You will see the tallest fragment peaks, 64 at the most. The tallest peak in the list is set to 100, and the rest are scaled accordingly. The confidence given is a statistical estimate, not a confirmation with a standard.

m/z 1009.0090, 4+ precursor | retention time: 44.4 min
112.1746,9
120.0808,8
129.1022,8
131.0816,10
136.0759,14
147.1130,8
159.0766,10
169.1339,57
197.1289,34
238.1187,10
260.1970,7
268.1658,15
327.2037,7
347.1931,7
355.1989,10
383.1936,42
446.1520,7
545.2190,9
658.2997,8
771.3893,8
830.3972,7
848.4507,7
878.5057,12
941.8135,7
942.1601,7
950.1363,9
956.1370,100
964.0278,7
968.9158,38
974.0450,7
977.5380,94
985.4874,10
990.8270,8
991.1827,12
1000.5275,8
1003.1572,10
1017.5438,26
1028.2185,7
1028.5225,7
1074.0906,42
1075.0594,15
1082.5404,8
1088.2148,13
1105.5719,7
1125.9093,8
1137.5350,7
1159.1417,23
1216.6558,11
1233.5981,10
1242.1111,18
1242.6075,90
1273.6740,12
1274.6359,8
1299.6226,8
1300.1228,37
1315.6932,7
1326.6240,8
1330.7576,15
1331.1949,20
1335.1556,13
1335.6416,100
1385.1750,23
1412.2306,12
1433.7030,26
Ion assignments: imm(F) at 120.0808; imm(Y) at 136.0759; internal SQDD at 446.1520; b5 at 545.2190; b6 at 658.2997; b7 at 771.3893; y7 at 848.4507; y25+++ at 941.8135; y26+++ at 990.8270; y18++ at 1017.5438; y19++ at 1074.0906; y28+++ at 1088.2148; y10 at 1105.5719; y29+++ at 1125.9093; y21++ at 1159.1417; y22++ at 1216.6558; y23++ at 1273.6740; b23-NH3++ at 1335.1556; y25++ at 1412.2306
Likeliest peptide: VSQDDILYEFYNNDGILSTEQLKELSGISKEESIR
Certainty: 0.90
Theoretical neutral mass: 4031.9852 Da
Share of listed intensity explained: 20%
Source protein: Uncharacterized protein (MMP0717, Q6LZB2)
Location: 2-36
Organism: Methanococcus maripaludis
Observed mass: 4032.007 Da
Residues whose order the peaks leave open: V1-D5, Y8-E9, Y11-N12, G15-I16, S18-L25, S26-I28, S29-R35

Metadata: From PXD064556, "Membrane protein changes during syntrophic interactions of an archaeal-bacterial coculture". Species in the dataset: Nitratidesulfovibrio vulgaris str. Hildenborough and Methanococcus maripaludis S2. Experimental condition: treatment: monoculture; material: whole cells; medium: CCMA medium, anaerobic, 37 °C; time: stationary phase. Digest: trypsin. Acquisition: HCD on Orbitrap Exploris 480.